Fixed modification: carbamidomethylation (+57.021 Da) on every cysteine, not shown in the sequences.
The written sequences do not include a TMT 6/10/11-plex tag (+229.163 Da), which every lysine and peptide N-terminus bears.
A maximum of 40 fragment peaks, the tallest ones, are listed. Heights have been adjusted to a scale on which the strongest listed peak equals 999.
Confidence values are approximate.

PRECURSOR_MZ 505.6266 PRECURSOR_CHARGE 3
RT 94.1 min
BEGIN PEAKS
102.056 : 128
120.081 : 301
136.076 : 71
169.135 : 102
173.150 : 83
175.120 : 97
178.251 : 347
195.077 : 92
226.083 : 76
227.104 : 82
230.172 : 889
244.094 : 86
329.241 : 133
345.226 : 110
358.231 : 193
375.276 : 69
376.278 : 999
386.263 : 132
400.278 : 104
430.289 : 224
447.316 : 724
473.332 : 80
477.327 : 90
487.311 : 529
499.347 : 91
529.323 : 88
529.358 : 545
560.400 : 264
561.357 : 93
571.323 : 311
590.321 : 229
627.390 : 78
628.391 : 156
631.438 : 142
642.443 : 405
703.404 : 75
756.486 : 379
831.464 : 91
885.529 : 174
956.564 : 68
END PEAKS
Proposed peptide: GVM(+15.99)GLQIPEIGR
P(correct): 0.90
PTMs: oxidation on M3
Formula: C63[13C]4H116N17[15N]O19S
Precursor error: +6.0 ppm
Cleavages seen: 7 of 11
From protein: HAD-superfamily hydrolase, subfamily IA, variant 1 (Dhaf_1082, B8FZR8)
Species: Desulfitobacterium hafniense
Precursor neutral mass: 1513.858 Da
Residues the ladder does not order: G1-V2, M3-G4, P8-E9, I10-G11
Matched peaks:
- 102.056: Imm-E
- 175.120: y1
- 230.172: whole tag
- 345.226: y3
- 386.263: b2
- 571.323: y5
- 590.321: b4
- 703.404: b5
- 831.464: b6

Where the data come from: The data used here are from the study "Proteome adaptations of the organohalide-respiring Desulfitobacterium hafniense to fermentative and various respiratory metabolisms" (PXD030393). Taxonomy: Desulfitobacterium hafniense DCB-2. Sample details: strain: DCB-2; material: cells; extract: OFF-Gel peptide fraction; fraction: 07. Peptides were produced with trypsin as the protease. Data were collected with HCD fragmentation on Orbitrap Fusion Lumos.